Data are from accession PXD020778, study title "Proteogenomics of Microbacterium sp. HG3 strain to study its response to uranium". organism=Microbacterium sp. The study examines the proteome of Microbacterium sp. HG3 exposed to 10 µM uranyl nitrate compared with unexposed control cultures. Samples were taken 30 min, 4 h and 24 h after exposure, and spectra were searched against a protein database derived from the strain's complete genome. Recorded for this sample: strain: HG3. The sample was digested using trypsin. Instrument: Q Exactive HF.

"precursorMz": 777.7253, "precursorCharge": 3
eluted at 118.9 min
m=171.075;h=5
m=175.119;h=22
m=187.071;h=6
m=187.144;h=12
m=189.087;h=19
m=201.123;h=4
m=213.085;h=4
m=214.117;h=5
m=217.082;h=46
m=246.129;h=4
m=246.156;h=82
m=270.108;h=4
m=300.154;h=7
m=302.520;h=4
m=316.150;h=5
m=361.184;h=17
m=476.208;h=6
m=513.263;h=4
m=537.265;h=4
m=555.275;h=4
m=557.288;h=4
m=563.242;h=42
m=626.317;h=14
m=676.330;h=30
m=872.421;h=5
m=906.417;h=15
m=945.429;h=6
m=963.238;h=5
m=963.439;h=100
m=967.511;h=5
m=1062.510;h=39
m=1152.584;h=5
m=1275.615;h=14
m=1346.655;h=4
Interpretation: SEVGSLALDLAGGVVGETLSDDAR
Confidence in the match: 75%
Other candidates: SEVGSLAIDLAGGVVGETLSDDAR - 25%
The sequence fits with Ile and with Leu.
Precursor neutral mass: 2330.154 Da
Ions assigned, taking the likeliest candidate:
ion	m/z
y9	963.439
y2	246.156
b2	217.082
y5	563.242
y10	1062.510
y6	676.330
y1	175.119
a2	189.087
y3	361.184
y8	906.417
b7-H2O	626.317
y13	1275.615
internal-ALD	300.154
internal-GE	187.071
y4	476.208
y9-H2O	945.429
b3	316.150
b10-H2O	967.511
b13-H2O	1152.584
internal-GGV	214.117
b6-H2O	555.275
y14	1346.655
internal-SL	201.123